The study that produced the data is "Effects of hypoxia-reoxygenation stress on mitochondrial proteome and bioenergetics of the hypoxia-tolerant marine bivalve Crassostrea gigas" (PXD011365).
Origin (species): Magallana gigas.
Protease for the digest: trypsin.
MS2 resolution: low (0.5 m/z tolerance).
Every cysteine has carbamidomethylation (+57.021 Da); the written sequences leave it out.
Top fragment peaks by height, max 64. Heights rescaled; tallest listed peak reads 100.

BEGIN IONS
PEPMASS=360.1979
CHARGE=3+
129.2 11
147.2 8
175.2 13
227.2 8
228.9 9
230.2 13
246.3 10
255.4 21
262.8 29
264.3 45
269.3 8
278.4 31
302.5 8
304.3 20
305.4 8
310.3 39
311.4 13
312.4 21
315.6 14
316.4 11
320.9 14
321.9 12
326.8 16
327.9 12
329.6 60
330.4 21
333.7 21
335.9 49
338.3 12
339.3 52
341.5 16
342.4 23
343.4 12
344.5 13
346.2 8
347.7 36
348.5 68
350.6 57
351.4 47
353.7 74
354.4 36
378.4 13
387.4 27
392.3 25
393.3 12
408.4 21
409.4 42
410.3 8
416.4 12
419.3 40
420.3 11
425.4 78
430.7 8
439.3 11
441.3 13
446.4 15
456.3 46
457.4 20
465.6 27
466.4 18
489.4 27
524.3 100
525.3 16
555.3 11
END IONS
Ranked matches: {"TKPEVDVYK": "99%"}
Mods: none; Theoretical neutral mass: 1077.5706 Da; Mass error: +1.2 ppm; Bond coverage: 7 of 8; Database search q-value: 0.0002; Stretches of unproven order: P3-E4
Ion assignments: 147.2 -> y1; 310.3 -> y2; 409.4 -> y3; 524.3 -> y4; 262.8 -> y4^2; 312.4 -> y5^2; 425.4 -> y7^2; 489.4 -> y8^2; 230.2 -> b2; 456.3 -> b4; 228.9 -> b4^2; 555.3 -> b5; 278.4 -> b5^2; 335.9 -> b6^2; 269.3 -> b5-H2O^2; 354.4 -> precursor-H2O^3; 410.3 -> y3 isotope; 525.3 -> y4 isotope